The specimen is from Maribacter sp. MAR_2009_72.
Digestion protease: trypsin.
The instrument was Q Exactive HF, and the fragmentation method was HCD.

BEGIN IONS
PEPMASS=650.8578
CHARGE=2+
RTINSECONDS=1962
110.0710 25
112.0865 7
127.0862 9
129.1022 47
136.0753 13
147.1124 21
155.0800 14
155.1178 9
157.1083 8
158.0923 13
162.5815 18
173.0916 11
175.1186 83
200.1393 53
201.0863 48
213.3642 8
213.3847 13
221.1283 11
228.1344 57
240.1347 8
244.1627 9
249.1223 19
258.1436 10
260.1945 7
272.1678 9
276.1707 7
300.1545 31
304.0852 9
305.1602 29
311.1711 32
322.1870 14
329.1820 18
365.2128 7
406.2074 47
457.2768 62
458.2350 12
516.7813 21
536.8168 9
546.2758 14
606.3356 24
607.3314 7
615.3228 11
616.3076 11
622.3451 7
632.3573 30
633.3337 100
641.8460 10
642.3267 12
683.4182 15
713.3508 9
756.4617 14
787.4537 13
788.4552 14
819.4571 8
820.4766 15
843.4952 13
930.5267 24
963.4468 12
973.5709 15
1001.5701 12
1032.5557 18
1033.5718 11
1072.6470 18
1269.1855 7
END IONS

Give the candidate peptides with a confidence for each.
1. AEVASSSIVPAAAK (almost certain)

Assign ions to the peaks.
147.1124	y1
457.2768	y5
756.4617	y8
843.4952	y9
930.5267	y10
1001.5701	y11
201.0863	b2
300.1545	b3
129.1022	y1-H2O
200.1393	y2-H2O
606.3356	y13-H2O++
173.0916	a2
641.8460	precursor-H2O++
240.1347	PAA internal
258.1436	VAS internal
311.1711	PAAA internal

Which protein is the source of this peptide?
Predicted Zn-dependent protease or its inactivated homolog (SAMN05192545_0851, A0ABY0U6G1, Maribacter dokdonensis), residues 126 to 139 (not unique: other genes encoding it, 1).

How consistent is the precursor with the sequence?
m/z calculated: 650.8590. Resulting error: -1.8 ppm.